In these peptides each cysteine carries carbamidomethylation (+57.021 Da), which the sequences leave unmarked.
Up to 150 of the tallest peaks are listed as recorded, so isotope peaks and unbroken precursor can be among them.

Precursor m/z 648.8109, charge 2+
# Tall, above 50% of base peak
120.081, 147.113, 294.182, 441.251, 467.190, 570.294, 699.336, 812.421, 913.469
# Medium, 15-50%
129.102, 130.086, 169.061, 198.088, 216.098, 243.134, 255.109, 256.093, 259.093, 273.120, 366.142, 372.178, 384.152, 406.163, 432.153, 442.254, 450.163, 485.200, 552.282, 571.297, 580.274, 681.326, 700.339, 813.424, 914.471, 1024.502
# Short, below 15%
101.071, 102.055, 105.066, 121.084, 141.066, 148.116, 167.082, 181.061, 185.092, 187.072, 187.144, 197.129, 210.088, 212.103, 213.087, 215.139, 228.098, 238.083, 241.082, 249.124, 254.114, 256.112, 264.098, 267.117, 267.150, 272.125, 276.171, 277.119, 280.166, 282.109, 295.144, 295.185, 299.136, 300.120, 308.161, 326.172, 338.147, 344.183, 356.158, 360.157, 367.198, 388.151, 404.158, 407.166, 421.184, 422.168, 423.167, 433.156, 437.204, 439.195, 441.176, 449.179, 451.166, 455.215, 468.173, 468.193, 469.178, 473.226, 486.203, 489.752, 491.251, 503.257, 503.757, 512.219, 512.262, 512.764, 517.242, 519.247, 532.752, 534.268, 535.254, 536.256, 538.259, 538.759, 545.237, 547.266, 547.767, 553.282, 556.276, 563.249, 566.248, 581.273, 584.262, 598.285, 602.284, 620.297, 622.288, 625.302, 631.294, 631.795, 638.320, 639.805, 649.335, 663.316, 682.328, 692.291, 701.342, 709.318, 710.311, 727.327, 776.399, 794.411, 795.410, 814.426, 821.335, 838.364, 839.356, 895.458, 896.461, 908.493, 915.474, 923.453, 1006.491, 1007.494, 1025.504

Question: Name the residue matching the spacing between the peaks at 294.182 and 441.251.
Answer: Observed difference: 147.069. Matching residue: phenylalanine (F). Residue mass: 147.068.

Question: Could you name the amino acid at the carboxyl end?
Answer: Lysine, i.e. K.

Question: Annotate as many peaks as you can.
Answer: immonium Q 101.07, immonium E 102.06, immonium F 120.08, immonium F isotope 121.08, y(1)-H2O 129.10, y(1)-NH3 130.09, a(2) 141.07, y(1) 147.11, y(1) isotope 148.12, b(2) 169.06, TL-CO internal 187.14, TL-H2O internal 197.13, SQ-H2O internal 198.09, TL internal 215.14, SQ internal 216.10, a(3) 228.10, b(3)-H2O 238.08, EE-H2O internal 241.08, LE internal 243.13, EF-CO internal 249.12, GSQ-H2O internal 255.11, b(3) 256.09, GSQ-H2O internal isotope 256.11, EE internal 259.09, FF-CO internal 267.15, GSQ internal 273.12, y(2)-H2O 276.17, EF internal 277.12, y(2) 294.18, FF internal 295.14, y(2) isotope 295.19, TLE-H2O internal 326.17, TLE internal 344.18, a(4) 356.16, b(4)-H2O 366.14, LEE internal 372.18, b(4) 384.15, EEF-H2O internal 388.15, EEF internal 406.16, EEF internal isotope 407.17, y(3) 441.25, y(3) isotope 442.25, b(5)-H2O 467.19, b(5)-NH3 468.17, b(5)-H2O isotope 468.19, b(5)-NH3 isotope 469.18, TLEE internal 473.23, b(5) 485.20, b(5) isotope 486.20, y(8)-H2O++ 512.26, y(8)-H2O++ isotope 512.76, LEEF internal 519.25, y(4)-H2O 552.28, y(4)-H2O isotope 553.28, y(9)-NH3++ 556.28, y(4) 570.29, y(4) isotope 571.30, b(6)-H2O 580.27, b(6)-H2O isotope 581.27, b(6) 598.29, parent-H2O++ 639.81, y(5)-H2O 681.33, y(5)-H2O isotope 682.33, y(5) 699.34, y(5) isotope 700.34, y(5) 2nd isotope 701.34, b(7)-H2O 709.32, b(7)-H2O isotope 710.31, b(7) 727.33, y(6)-H2O 794.41, y(6) 812.42, y(6) isotope 813.42, y(6) 2nd isotope 814.43, b(8)-H2O 838.36, b(8)-H2O isotope 839.36, y(7)-H2O 895.46, y(7)-H2O isotope 896.46, y(7) 913.47, y(7) isotope 914.47, y(7) 2nd isotope 915.47, y(8)-NH3 1024.50, y(8)-NH3 isotope 1025.50

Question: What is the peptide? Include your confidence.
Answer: [Glu->pyro-Glu]-EGSQTLEEFFK, firm, 99%

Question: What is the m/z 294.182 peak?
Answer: You are looking at y(2) at m/z 294.182, which corresponds to the last 2 residues (FK), charge 1+.

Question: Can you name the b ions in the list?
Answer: b2, b3, b4, b5, b6 and b7.

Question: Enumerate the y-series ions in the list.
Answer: y1, y2, y3, y4, y5, y6 and y7.